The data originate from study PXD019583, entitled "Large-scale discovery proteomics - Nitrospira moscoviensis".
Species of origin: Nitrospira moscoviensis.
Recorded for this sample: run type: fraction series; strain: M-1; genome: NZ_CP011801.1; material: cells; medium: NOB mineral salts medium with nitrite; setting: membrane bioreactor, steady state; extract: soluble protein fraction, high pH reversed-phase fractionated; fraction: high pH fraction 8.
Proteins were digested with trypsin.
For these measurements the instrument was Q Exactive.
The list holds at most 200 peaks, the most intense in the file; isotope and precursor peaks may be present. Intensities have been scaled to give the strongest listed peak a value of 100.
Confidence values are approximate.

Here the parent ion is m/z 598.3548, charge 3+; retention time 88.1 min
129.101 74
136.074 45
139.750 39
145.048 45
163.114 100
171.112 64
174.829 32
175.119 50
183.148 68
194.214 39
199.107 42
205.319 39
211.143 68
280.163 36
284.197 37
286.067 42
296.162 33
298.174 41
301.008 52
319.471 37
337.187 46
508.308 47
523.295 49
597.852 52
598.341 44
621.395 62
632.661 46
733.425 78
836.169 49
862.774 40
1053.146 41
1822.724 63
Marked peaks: 129.101 y1-H2O, 171.112 a2, 199.107 b2, 280.163 b3-H2O, 298.174 b3, 508.308 b5, 523.295 y4, 621.395 b6, 733.425 y6
Best candidate: PTVLPILQPTPIFTQK (90%)
Modifications: none
Elemental formula: C86H141N19O22
Precursor mass error: -4.1 ppm
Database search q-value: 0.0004
From protein: Uncharacterized protein (NITMOv2_1731, A0A0K2GB05)
Protein's organism: Nitrospira moscoviensis